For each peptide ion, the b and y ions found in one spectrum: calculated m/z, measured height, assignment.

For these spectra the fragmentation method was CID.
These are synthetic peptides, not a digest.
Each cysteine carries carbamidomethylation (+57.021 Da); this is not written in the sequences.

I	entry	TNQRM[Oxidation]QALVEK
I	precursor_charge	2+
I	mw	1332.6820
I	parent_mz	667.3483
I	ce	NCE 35
m_z 216.098; abundance 1; assignment b2,
m_z 276.155; abundance 29; assignment y2,
m_z 324.150; abundance 2; assignment b5 2+,
m_z 344.156; abundance 4; assignment b3,
m_z 344.205; abundance 4; assignment y6 2+,
m_z 375.224; abundance 27; assignment y3,
m_z 388.179; abundance 1; assignment b6 2+,
m_z 423.698; abundance 15; assignment b7 2+,
m_z 480.240; abundance 32; assignment b8 2+,
m_z 488.308; abundance 24; assignment y4,
m_z 500.258; abundance 15; assignment b4,
m_z 529.774; abundance 31; assignment b9 2+,
m_z 559.345; abundance 34; assignment y5,
m_z 559.803; abundance 34; assignment y9 2+,
m_z 594.296; abundance 10; assignment b10 2+,
m_z 616.824; abundance 18; assignment y10 2+,
m_z 647.293; abundance 26; assignment b5,
m_z 687.404; abundance 12; assignment y6,
m_z 775.352; abundance 11; assignment b6,
m_z 834.439; abundance 6; assignment y7,
m_z 846.389; abundance 26; assignment b7,
m_z 959.473; abundance 46; assignment b8,
m_z 990.540; abundance 3; assignment y8,
m_z 1058.541; abundance 100; assignment b9,
m_z 1187.584; abundance 64; assignment b10

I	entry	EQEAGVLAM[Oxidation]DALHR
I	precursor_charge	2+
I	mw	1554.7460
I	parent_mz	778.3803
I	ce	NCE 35
m_z 258.108; abundance 3; assignment b2,
m_z 312.178; abundance 18; assignment y2,
m_z 387.151; abundance 4; assignment b3,
m_z 415.203; abundance 1; assignment y7 2+,
m_z 425.262; abundance 14; assignment y3,
m_z 458.188; abundance 2; assignment b4,
m_z 471.745; abundance 2; assignment y8 2+,
m_z 496.299; abundance 29; assignment y4,
m_z 515.210; abundance 4; assignment b5,
m_z 521.279; abundance 3; assignment y9 2+,
m_z 549.790; abundance 11; assignment y10 2+,
m_z 585.308; abundance 21; assignment y11 2+,
m_z 611.326; abundance 16; assignment y5,
m_z 614.278; abundance 14; assignment b6,
m_z 649.830; abundance 26; assignment y12 2+,
m_z 691.324; abundance 3; assignment b13 2+,
m_z 713.859; abundance 16; assignment y13 2+,
m_z 727.362; abundance 9; assignment b7,
m_z 758.361; abundance 30; assignment y6,
m_z 798.399; abundance 6; assignment b8,
m_z 829.398; abundance 73; assignment y7,
m_z 942.483; abundance 100; assignment y8,
m_z 945.435; abundance 5; assignment b9,
m_z 1041.551; abundance 13; assignment y9,
m_z 1060.462; abundance 7; assignment b10,
m_z 1098.572; abundance 37; assignment y10,
m_z 1131.499; abundance 5; assignment b11,
m_z 1169.609; abundance 18; assignment y11,
m_z 1244.583; abundance 8; assignment b12,
m_z 1298.652; abundance 9; assignment y12,
m_z 1381.642; abundance 14; assignment b13

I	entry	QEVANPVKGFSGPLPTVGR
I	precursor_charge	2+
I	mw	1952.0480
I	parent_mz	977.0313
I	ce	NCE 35
m_z 331.209; abundance 3; assignment y3,
m_z 357.177; abundance 3; assignment b3,
m_z 428.214; abundance 1; assignment b4,
m_z 432.257; abundance 1; assignment y4,
m_z 442.253; abundance 1; assignment y9 2+,
m_z 462.251; abundance 1; assignment b9 2+,
m_z 529.309; abundance 25; assignment y5,
m_z 542.257; abundance 4; assignment b5,
m_z 544.298; abundance 2; assignment y11 2+,
m_z 579.301; abundance 1; assignment b11 2+,
m_z 608.346; abundance 7; assignment y12 2+,
m_z 639.310; abundance 2; assignment b6,
m_z 642.393; abundance 2; assignment y6,
m_z 656.338; abundance 2; assignment b13 2+,
m_z 657.880; abundance 3; assignment y13 2+,
m_z 706.406; abundance 22; assignment y14 2+,
m_z 738.378; abundance 6; assignment b7,
m_z 739.446; abundance 12; assignment y7,
m_z 761.407; abundance 1; assignment b15 2+,
m_z 763.428; abundance 20; assignment y15 2+,
m_z 796.468; abundance 26; assignment y8,
m_z 798.946; abundance 17; assignment y16 2+,
m_z 811.930; abundance 3; assignment b16 2+,
m_z 848.481; abundance 48; assignment y17 2+,
m_z 861.465; abundance 2; assignment b17 2+,
m_z 866.473; abundance 9; assignment b8,
m_z 883.500; abundance 41; assignment y9,
m_z 913.002; abundance 11; assignment y18 2+,
m_z 923.495; abundance 28; assignment b9,
m_z 1030.568; abundance 12; assignment y10,
m_z 1070.563; abundance 13; assignment b10,
m_z 1087.589; abundance 100; assignment y11,
m_z 1157.595; abundance 4; assignment b11,
m_z 1214.616; abundance 4; assignment b12,
m_z 1215.684; abundance 33; assignment y12,
m_z 1311.669; abundance 1; assignment b13,
m_z 1314.753; abundance 7; assignment y13,
m_z 1411.806; abundance 54; assignment y14,
m_z 1424.753; abundance 9; assignment b14,
m_z 1521.806; abundance 1; assignment b15,
m_z 1525.849; abundance 8; assignment y15,
m_z 1596.886; abundance 4; assignment y16,
m_z 1622.854; abundance 2; assignment b16,
m_z 1695.954; abundance 1; assignment y17,
m_z 1721.922; abundance 4; assignment b17,
m_z 1778.944; abundance 4; assignment b18,
m_z 1824.997; abundance 1; assignment y18

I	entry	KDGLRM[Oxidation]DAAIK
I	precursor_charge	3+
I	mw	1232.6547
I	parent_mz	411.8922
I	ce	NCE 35
m_z 147.113; abundance 7; assignment y1,
m_z 166.121; abundance 1; assignment y3 2+,
m_z 244.129; abundance 1; assignment b2,
m_z 259.153; abundance 1; assignment y5 2+,
m_z 260.197; abundance 1; assignment y2,
m_z 285.672; abundance 1; assignment b5 2+,
m_z 331.234; abundance 1; assignment y3,
m_z 359.189; abundance 1; assignment b6 2+,
m_z 402.271; abundance 11; assignment y4,
m_z 410.721; abundance 1; assignment y7 2+,
m_z 416.703; abundance 1; assignment b7 2+,
m_z 452.221; abundance 1; assignment b8 2+,
m_z 467.263; abundance 1; assignment y8 2+,
m_z 487.740; abundance 6; assignment b9 2+,
m_z 495.774; abundance 31; assignment y9 2+,
m_z 517.298; abundance 1; assignment y5,
m_z 544.282; abundance 32; assignment b10 2+,
m_z 553.287; abundance 100; assignment y10 2+,
m_z 570.336; abundance 1; assignment b5,
m_z 664.333; abundance 1; assignment y6,
m_z 933.519; abundance 1; assignment y8,
m_z 974.472; abundance 1; assignment b9

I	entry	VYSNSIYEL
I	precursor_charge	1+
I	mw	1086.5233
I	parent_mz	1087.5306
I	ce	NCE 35
m_z 350.171; abundance 1; assignment b3,
m_z 424.208; abundance 8; assignment y3,
m_z 464.214; abundance 7; assignment b4,
m_z 537.292; abundance 11; assignment y4,
m_z 551.246; abundance 10; assignment b5,
m_z 624.324; abundance 9; assignment y5,
m_z 664.330; abundance 68; assignment b6,
m_z 738.367; abundance 11; assignment y6,
m_z 825.399; abundance 32; assignment y7,
m_z 827.393; abundance 32; assignment b7,
m_z 956.436; abundance 100; assignment b8,
m_z 988.462; abundance 4; assignment y8

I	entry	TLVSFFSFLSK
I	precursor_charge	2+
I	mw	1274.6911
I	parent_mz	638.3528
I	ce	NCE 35
m_z 215.139; abundance 26; assignment b2,
m_z 234.145; abundance 5; assignment y2,
m_z 291.168; abundance 1; assignment y5 2+,
m_z 314.207; abundance 16; assignment b3,
m_z 347.229; abundance 4; assignment y3,
m_z 401.239; abundance 6; assignment b4,
m_z 438.237; abundance 1; assignment y7 2+,
m_z 494.297; abundance 14; assignment y4,
m_z 531.287; abundance 22; assignment y9 2+,
m_z 548.308; abundance 9; assignment b5,
m_z 581.329; abundance 18; assignment y5,
m_z 587.829; abundance 2; assignment y10 2+,
m_z 695.376; abundance 6; assignment b6,
m_z 728.398; abundance 36; assignment y6,
m_z 782.408; abundance 5; assignment b7,
m_z 875.466; abundance 25; assignment y7,
m_z 929.477; abundance 2; assignment b8,
m_z 962.498; abundance 88; assignment y8,
m_z 1042.561; abundance 8; assignment b9,
m_z 1061.567; abundance 100; assignment y9,
m_z 1129.593; abundance 4; assignment b10,
m_z 1174.651; abundance 1; assignment y10

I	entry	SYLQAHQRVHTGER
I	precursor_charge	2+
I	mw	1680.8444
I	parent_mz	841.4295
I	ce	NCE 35
m_z 361.183; abundance 12; assignment y3,
m_z 364.187; abundance 7; assignment b3,
m_z 427.733; abundance 11; assignment y7 2+,
m_z 462.231; abundance 46; assignment y4,
m_z 492.245; abundance 19; assignment b4,
m_z 560.292; abundance 17; assignment y9 2+,
m_z 563.282; abundance 12; assignment b5,
m_z 595.810; abundance 33; assignment y10 2+,
m_z 599.290; abundance 35; assignment y5,
m_z 659.840; abundance 7; assignment y11 2+,
m_z 698.358; abundance 72; assignment y6,
m_z 700.341; abundance 41; assignment b6,
m_z 716.382; abundance 12; assignment y12 2+,
m_z 754.374; abundance 34; assignment b13 2+,
m_z 828.400; abundance 55; assignment b7,
m_z 854.459; abundance 16; assignment y7,
m_z 982.518; abundance 4; assignment y8,
m_z 984.501; abundance 52; assignment b8,
m_z 1083.569; abundance 44; assignment b9,
m_z 1119.577; abundance 13; assignment y9,
m_z 1190.614; abundance 37; assignment y10,
m_z 1220.628; abundance 53; assignment b10,
m_z 1321.676; abundance 4; assignment b11,
m_z 1378.698; abundance 7; assignment b12,
m_z 1507.740; abundance 100; assignment b13

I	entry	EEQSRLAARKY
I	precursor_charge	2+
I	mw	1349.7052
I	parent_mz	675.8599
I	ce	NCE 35
m_z 259.092; abundance 1; assignment b2,
m_z 310.176; abundance 2; assignment y2,
m_z 372.188; abundance 1; assignment b6 2+,
m_z 439.272; abundance 1; assignment y7 2+,
m_z 474.183; abundance 1; assignment b4,
m_z 482.788; abundance 3; assignment y8 2+,
m_z 521.275; abundance 13; assignment b9 2+,
m_z 537.314; abundance 1; assignment y4,
m_z 546.817; abundance 23; assignment y9 2+,
m_z 585.323; abundance 100; assignment b10 2+,
m_z 608.352; abundance 4; assignment y5,
m_z 611.339; abundance 23; assignment y10 2+,
m_z 630.284; abundance 3; assignment b5,
m_z 721.436; abundance 5; assignment y6,
m_z 743.368; abundance 1; assignment b6,
m_z 814.405; abundance 2; assignment b7,
m_z 877.537; abundance 1; assignment y7,
m_z 885.442; abundance 2; assignment b8,
m_z 1041.544; abundance 1; assignment b9

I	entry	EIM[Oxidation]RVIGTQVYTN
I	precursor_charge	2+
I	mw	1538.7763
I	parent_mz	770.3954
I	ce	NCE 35
m_z 234.108; abundance 10; assignment y2,
m_z 243.134; abundance 1; assignment b2,
m_z 390.169; abundance 1; assignment b3,
m_z 397.172; abundance 28; assignment y3,
m_z 408.226; abundance 1; assignment b7 2+,
m_z 496.240; abundance 12; assignment y4,
m_z 522.779; abundance 2; assignment b9 2+,
m_z 546.270; abundance 3; assignment b4,
m_z 572.313; abundance 12; assignment b10 2+,
m_z 624.299; abundance 38; assignment y5,
m_z 645.339; abundance 35; assignment b5,
m_z 649.332; abundance 5; assignment y11 2+,
m_z 653.845; abundance 16; assignment b11 2+,
m_z 704.369; abundance 72; assignment b12 2+,
m_z 705.874; abundance 3; assignment y12 2+,
m_z 725.346; abundance 19; assignment y6,
m_z 758.423; abundance 100; assignment b6,
m_z 782.368; abundance 33; assignment y7,
m_z 815.444; abundance 17; assignment b7,
m_z 895.452; abundance 24; assignment y8,
m_z 916.492; abundance 53; assignment b8,
m_z 994.520; abundance 3; assignment y9,
m_z 1044.551; abundance 33; assignment b9,
m_z 1143.619; abundance 66; assignment b10,
m_z 1150.621; abundance 6; assignment y10,
m_z 1297.657; abundance 1; assignment y11,
m_z 1306.682; abundance 34; assignment b11,
m_z 1407.730; abundance 1; assignment b12

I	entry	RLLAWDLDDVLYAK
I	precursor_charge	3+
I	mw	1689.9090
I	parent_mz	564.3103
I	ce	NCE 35
m_z 191.110; abundance 1; assignment y3 2+,
m_z 218.150; abundance 14; assignment y2,
m_z 227.660; abundance 2; assignment b4 2+,
m_z 270.192; abundance 2; assignment b2,
m_z 297.186; abundance 2; assignment y5 2+,
m_z 320.700; abundance 15; assignment b5 2+,
m_z 354.700; abundance 1; assignment y6 2+,
m_z 378.214; abundance 10; assignment b6 2+,
m_z 381.213; abundance 79; assignment y3,
m_z 383.277; abundance 13; assignment b3,
m_z 412.213; abundance 12; assignment y7 2+,
m_z 454.314; abundance 32; assignment b4,
m_z 468.755; abundance 52; assignment y8 2+,
m_z 492.269; abundance 23; assignment b8 2+,
m_z 494.297; abundance 54; assignment y4,
m_z 526.269; abundance 11; assignment y9 2+,
m_z 549.783; abundance 37; assignment b9 2+,
m_z 593.366; abundance 23; assignment y5,
m_z 599.317; abundance 66; assignment b10 2+,
m_z 619.309; abundance 8; assignment y10 2+,
m_z 640.393; abundance 26; assignment b5,
m_z 654.827; abundance 1; assignment y11 2+,
m_z 655.859; abundance 100; assignment b11 2+,
m_z 708.393; abundance 43; assignment y6,
m_z 711.369; abundance 1; assignment y12 2+,
m_z 737.390; abundance 42; assignment b12 2+,
m_z 755.420; abundance 71; assignment b6,
m_z 767.911; abundance 1; assignment y13 2+,
m_z 772.909; abundance 31; assignment b13 2+,
m_z 823.420; abundance 93; assignment y7,
m_z 868.504; abundance 7; assignment b7,
m_z 936.504; abundance 15; assignment y8,
m_z 983.531; abundance 1; assignment b8,
m_z 1051.531; abundance 4; assignment y9,
m_z 1098.558; abundance 7; assignment b9,
m_z 1197.626; abundance 5; assignment b10,
m_z 1237.610; abundance 1; assignment y10,
m_z 1310.710; abundance 1; assignment b11

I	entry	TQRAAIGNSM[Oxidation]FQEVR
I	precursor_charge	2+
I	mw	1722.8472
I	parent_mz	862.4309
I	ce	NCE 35
m_z 274.187; abundance 36; assignment y2,
m_z 386.215; abundance 22; assignment b3,
m_z 403.230; abundance 10; assignment y3,
m_z 457.252; abundance 34; assignment b4,
m_z 523.756; abundance 18; assignment b10 2+,
m_z 531.289; abundance 13; assignment y4,
m_z 542.248; abundance 8; assignment y9 2+,
m_z 597.290; abundance 5; assignment b11 2+,
m_z 598.790; abundance 10; assignment y10 2+,
m_z 634.309; abundance 8; assignment y11 2+,
m_z 641.373; abundance 47; assignment b6,
m_z 661.320; abundance 18; assignment b12 2+,
m_z 678.357; abundance 24; assignment y5,
m_z 698.394; abundance 40; assignment b7,
m_z 725.841; abundance 4; assignment b13 2+,
m_z 747.878; abundance 49; assignment y13 2+,
m_z 775.375; abundance 100; assignment b14 2+,
m_z 811.907; abundance 25; assignment y14 2+,
m_z 812.437; abundance 45; assignment b8,
m_z 825.392; abundance 13; assignment y6,
m_z 899.469; abundance 2; assignment b9,
m_z 912.424; abundance 14; assignment y7,
m_z 1026.467; abundance 23; assignment y8,
m_z 1046.505; abundance 2; assignment b10,
m_z 1083.489; abundance 34; assignment y9,
m_z 1193.573; abundance 15; assignment b11,
m_z 1196.573; abundance 19; assignment y10,
m_z 1267.610; abundance 14; assignment y11,
m_z 1338.647; abundance 20; assignment y12,
m_z 1450.674; abundance 47; assignment b13,
m_z 1549.743; abundance 12; assignment b14

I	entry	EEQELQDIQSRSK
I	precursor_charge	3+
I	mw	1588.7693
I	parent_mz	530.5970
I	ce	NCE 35
m_z 234.145; abundance 1; assignment y2,
m_z 239.143; abundance 3; assignment y4 2+,
m_z 259.092; abundance 2; assignment b2,
m_z 303.172; abundance 5; assignment y5 2+,
m_z 359.714; abundance 6; assignment y6 2+,
m_z 387.151; abundance 1; assignment b3,
m_z 390.246; abundance 1; assignment y3,
m_z 417.227; abundance 43; assignment y7 2+,
m_z 477.278; abundance 1; assignment y4,
m_z 481.257; abundance 100; assignment y8 2+,
m_z 516.194; abundance 1; assignment b4,
m_z 537.799; abundance 60; assignment y9 2+,
m_z 602.320; abundance 67; assignment y10 2+,
m_z 605.337; abundance 1; assignment y5,
m_z 629.278; abundance 1; assignment b5,
m_z 666.349; abundance 23; assignment y11 2+,
m_z 718.421; abundance 1; assignment y6,
m_z 722.339; abundance 1; assignment b12 2+,
m_z 730.871; abundance 1; assignment y12 2+,
m_z 757.336; abundance 1; assignment b6,
m_z 833.448; abundance 2; assignment y7,
m_z 872.363; abundance 1; assignment b7,
m_z 961.506; abundance 1; assignment y8,
m_z 985.447; abundance 1; assignment b8,
m_z 1113.506; abundance 1; assignment b9,
m_z 1203.633; abundance 1; assignment y10